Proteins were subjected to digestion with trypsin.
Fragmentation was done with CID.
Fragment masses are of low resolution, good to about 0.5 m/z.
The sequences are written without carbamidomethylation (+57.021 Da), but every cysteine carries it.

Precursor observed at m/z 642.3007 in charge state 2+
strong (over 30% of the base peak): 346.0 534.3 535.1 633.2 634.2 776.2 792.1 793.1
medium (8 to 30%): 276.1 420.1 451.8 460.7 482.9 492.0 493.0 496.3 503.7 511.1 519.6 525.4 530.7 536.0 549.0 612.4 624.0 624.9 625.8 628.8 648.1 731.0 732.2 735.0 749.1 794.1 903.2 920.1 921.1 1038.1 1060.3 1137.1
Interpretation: DTFQGSLDCLK
Estimated confidence: 0.99
Alternative assignments: none close
Formula: C54H86N14O20S
Theoretical neutral mass: 1282.5864 Da
Error: +0.4 ppm
Share of listed intensity explained: 56%
Cleavages seen: 8 of 10
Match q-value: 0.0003
Peak annotations: {"346.0": "b3-H2O", "420.1": "y3", "460.7": "y8++", "492.0": "b4", "493.0": "b4 isotope", "534.3": "y9++", "549.0": "b5", "633.2": "p-H2O++", "648.1": "y5", "731.0": "b7-H2O", "735.0": "y6", "749.1": "b7", "792.1": "y7", "793.1": "y7 isotope", "903.2": "y8-NH3", "920.1": "y8", "921.1": "y8 isotope", "1137.1": "b10"}